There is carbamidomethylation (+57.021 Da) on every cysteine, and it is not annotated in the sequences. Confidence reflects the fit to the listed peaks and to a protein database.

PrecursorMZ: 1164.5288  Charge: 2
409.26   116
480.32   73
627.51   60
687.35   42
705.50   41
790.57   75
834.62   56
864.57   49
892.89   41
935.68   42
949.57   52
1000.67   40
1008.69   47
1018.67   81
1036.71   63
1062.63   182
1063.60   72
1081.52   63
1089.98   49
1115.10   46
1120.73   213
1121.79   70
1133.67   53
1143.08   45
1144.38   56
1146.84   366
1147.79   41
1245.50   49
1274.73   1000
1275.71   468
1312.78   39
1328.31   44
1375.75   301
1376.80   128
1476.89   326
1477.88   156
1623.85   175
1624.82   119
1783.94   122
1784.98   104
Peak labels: y3 +PHR = 409.26 | y4 +A = 480.32 | y5 +F = 627.51 | y6 +Y = 790.57 | y9 +SNA = 1062.63 | y11 +PD = 1274.73 | y12 +T = 1375.75 | y13 +T = 1476.89 | y14 +F = 1623.85 | y15 +C = 1783.94 | b7 = 705.50 | b7-H2O = 687.35 | b8-H2O = 834.62 | b9-H2O = 935.68 | b10-H2O = 1036.71 | b11-H2O = 1133.67 | y9 13C = 1063.60 | y11 13C = 1275.71 | y12 13C = 1376.80 | y13 13C = 1477.88 | y14 13C = 1624.82 | y15 13C = 1784.98
Top candidate: AAASMLCFTTPDSNAYFAPHR (0.99)
Modifications: only the fixed ones; Molecular formula: C102H150N28O31S2; Calculated mass: 2327.0463 Da; Mass error: -1.4 ppm; Share of listed intensity explained: 73%; Source protein: Uncharacterized protein (Tb03.27F10.650, Q57WW5); Taxon: Trypanosoma brucei; Residues the ladder does not order: A1-L6, P11-D12, S13-A15, P19-R21

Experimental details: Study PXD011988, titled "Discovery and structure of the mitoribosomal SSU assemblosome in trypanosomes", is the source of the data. The sample originates from Trypanosoma brucei brucei TREU927. Conditions of this sample: strain: TREU927; material: affinity-purified mitoribosomal small subunit assembly intermediate. For digestion, trypsin was used. Spectra were acquired on LTQ Orbitrap Elite. Fragment tolerance: 0.5 m/z.